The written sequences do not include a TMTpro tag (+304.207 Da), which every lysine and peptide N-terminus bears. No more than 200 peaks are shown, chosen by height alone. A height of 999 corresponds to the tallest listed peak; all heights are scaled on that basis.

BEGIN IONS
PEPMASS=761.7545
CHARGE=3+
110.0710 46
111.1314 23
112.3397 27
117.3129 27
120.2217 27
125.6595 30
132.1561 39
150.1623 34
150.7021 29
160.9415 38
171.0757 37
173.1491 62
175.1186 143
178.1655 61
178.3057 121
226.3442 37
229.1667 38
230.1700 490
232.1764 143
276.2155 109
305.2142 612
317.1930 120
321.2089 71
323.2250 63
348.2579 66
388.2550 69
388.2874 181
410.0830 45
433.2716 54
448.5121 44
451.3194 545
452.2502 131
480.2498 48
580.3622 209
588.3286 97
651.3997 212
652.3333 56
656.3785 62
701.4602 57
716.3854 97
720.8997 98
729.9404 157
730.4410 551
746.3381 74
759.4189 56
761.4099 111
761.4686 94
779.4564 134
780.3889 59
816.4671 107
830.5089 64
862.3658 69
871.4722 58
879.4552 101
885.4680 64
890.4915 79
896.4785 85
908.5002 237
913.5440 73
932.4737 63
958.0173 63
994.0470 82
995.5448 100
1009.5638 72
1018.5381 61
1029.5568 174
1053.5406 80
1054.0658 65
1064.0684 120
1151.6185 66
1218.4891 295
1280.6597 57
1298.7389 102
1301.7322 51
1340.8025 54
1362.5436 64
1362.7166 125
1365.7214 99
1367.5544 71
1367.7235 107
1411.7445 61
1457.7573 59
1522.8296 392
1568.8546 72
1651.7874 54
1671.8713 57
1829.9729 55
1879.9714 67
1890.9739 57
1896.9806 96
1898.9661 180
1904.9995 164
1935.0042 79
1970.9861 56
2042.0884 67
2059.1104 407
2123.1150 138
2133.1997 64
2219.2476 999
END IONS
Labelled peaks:
451.3194 → y1+ +K
580.3622 → y2+ +E
651.3997 → y3+ +A
779.4564 → y4+ +Q
908.5002 → y5+ +E
1340.8025 → y6+ +K
816.4671 → y8++ +QY
452.2502 → b1+ +M[Oxidation]
652.3333 → b3+ +AE
780.3889 → b4+ +Q
890.4915 → y5-H2O+
588.3286 → b3-CH4SO+
716.3854 → b4-CH4SO+
879.4552 → b5-CH4SO+
1568.8546 → b8-CH4SO+
305.2142 → tag ion
Proposed peptide: M[Oxidation]AEQYKEQAEK - 99%
Modifications: oxidation on M1; Theoretical neutral mass: 2282.2398 Da; Observed mass: 2282.242 Da; Residues the ladder does not order: A2-E3

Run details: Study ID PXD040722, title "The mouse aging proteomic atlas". The sample analysed here came from Mus musculus. The sample: strain: C57BL/6J; genotype: wild type; mixed in run: ages 6, 15, 24 and 30 months. Digestion: trypsin. The measurements were made on Orbitrap Fusion Lumos.